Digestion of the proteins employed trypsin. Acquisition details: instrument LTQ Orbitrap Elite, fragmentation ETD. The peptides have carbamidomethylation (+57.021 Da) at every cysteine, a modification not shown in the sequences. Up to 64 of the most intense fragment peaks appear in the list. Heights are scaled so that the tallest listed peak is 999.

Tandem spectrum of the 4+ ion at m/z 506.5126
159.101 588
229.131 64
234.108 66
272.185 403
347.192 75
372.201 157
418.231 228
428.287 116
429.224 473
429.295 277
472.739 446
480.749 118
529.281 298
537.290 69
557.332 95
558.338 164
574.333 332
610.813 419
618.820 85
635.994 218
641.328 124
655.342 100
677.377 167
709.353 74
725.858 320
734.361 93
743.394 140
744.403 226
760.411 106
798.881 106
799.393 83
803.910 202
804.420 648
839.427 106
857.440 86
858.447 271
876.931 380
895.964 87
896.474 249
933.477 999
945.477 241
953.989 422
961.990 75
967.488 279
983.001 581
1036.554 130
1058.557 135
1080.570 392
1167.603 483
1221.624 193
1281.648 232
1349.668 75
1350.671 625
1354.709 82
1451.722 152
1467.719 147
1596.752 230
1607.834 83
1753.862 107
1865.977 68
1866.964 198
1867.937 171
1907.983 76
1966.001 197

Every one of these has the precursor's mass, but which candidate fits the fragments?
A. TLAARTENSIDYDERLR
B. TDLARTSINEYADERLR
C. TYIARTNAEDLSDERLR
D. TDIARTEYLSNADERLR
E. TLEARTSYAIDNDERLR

Option D. Matched c and z ions by option: 11 for A, 24 for B, 11 for C, 33 for D and 11 for E.

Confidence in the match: 99%
Matched peaks:
ion	m/z
z1	159.101
c2	234.108
z2	272.185
c3	347.192
z6++	372.201
c4	418.231
z3	428.287
z7++	429.224
z3+H	429.295
z8++	472.739
z9++	529.281
z4	557.332
z4+H	558.338
c5	574.333
z10++	610.813
z16+++	635.994
c11++	641.328
z12++	725.858
c13++	734.361
z6	743.394
z6+H	744.403
c14++	798.881
z13++	803.910
c7	804.420
z14++	839.427
z7	857.440
z7+H	858.447
c15++	876.931
z15++	895.964
c16++	933.477
z8+H	945.477
c8	967.488
z9+H	1058.557
c9	1080.570
c10	1167.603
z10+H	1221.624
c11	1281.648
z11	1349.668
z11+H	1350.671
z12+H	1451.722
c13	1467.719
c14	1596.752